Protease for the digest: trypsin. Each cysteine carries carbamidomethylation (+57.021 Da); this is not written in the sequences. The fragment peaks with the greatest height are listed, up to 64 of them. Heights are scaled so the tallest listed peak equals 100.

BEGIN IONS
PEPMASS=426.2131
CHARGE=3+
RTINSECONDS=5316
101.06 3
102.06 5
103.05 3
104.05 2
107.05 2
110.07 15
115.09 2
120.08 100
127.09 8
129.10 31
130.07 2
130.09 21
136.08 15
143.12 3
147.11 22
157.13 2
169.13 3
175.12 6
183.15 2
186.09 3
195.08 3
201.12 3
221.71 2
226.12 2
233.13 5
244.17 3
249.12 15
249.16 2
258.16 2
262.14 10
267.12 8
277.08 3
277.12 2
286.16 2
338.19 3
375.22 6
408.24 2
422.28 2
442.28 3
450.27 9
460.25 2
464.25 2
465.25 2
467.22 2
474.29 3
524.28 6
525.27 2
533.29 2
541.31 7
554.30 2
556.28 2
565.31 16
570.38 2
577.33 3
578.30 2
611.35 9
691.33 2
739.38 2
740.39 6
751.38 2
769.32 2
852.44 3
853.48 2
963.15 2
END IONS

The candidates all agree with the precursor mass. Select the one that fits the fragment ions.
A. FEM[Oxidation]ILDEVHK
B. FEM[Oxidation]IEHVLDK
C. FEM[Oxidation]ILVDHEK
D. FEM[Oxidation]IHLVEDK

Selected: B, FEM[Oxidation]IEHVLDK. Matched b and y ions stand at 4 for A, 8 for B, 4 for C and 5 for D.

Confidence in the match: 99%
Peak annotations: 102.06 (E immonium); 104.05 (M immonium); 110.07 (H immonium); 120.08 (F immonium); 129.10 (y1-H2O); 130.09 (y1-NH3); 147.11 (y1); 249.12 (a2); 262.14 (y2); 277.08 (int. EM[Oxidation]); 277.12 (b2); 375.22 (y3); 465.25 (int. HVLD); 474.29 (y4); 556.28 (y9-H2O++); 611.35 (y5); 740.39 (y6); 853.48 (y7)